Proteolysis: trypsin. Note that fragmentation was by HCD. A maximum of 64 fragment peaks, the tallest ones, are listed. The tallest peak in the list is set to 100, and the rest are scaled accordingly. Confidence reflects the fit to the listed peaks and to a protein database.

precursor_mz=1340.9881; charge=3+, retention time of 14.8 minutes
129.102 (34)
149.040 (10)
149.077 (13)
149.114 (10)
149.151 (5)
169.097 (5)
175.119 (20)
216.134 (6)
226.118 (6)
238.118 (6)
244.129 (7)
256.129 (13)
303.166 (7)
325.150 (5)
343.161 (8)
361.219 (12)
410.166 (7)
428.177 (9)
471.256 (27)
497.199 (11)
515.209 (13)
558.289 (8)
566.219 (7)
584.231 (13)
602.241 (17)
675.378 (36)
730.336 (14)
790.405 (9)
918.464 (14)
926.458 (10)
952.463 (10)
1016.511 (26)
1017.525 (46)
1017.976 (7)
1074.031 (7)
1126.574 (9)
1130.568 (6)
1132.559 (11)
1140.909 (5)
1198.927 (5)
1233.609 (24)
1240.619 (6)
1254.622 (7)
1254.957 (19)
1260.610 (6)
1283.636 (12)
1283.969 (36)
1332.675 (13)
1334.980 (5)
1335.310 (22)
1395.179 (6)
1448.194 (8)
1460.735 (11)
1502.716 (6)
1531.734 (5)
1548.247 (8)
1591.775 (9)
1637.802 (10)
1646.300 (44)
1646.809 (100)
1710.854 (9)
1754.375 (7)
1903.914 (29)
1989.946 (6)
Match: GDSPASSKPVSINYQTEIDKPSQMQVTDVQDNSISVR, probability 0.99
Mods: none
Elemental formula: C168H274N48O64S
Precursor mass error: +1.1 ppm
Explained intensity: 84%
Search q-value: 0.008
Observed mass: 4019.942 Da
Residues the ladder does not order: G1-D2, P4-A5, P9-V10, S11-I12, Y14-Q15, T16-E17, P21-Q23, N32-I34, S35-V36
Fragment annotation: 169.097 = internal PA | 175.119 = y1 | 216.134 = internal SK | 238.118 = internal SPA-H2O | 244.129 = internal DK | 256.129 = internal SPA | 303.166 = internal SSK | 343.161 = internal DVQ | 361.219 = y3 | 410.166 = b5-H2O | 428.177 = b5 | 471.256 = internal PASSK | 497.199 = b6-H2O | 515.209 = b6 | 584.231 = b7-H2O | 602.241 = b7 | 675.378 = y6 | 730.336 = b8 | 790.405 = y7 | 918.464 = y8 | 926.458 = b10 | 952.463 = y17²⁺ | 1016.511 = y18²⁺ | 1017.525 = y9 | 1074.031 = y19²⁺ | 1126.574 = b12 | 1130.568 = y20²⁺ | 1132.559 = y10 | 1233.609 = y11 | 1240.619 = b13 | 1254.622 = y34³⁺ | 1254.957 = y34³⁺ isotope | 1283.636 = y35³⁺ | 1283.969 = y35³⁺ isotope | 1332.675 = y12 | 1334.980 = p-H2O³⁺ | 1335.310 = p-NH3³⁺ | 1448.194 = y25²⁺ | 1460.735 = y13 | 1502.716 = b28²⁺ | 1531.734 = b15 | 1548.247 = y27²⁺ | 1591.775 = y14 | 1637.802 = y29-NH3²⁺ | 1646.300 = y29²⁺ | 1646.809 = y29²⁺ isotope | 1903.914 = y17 | 1989.946 = b19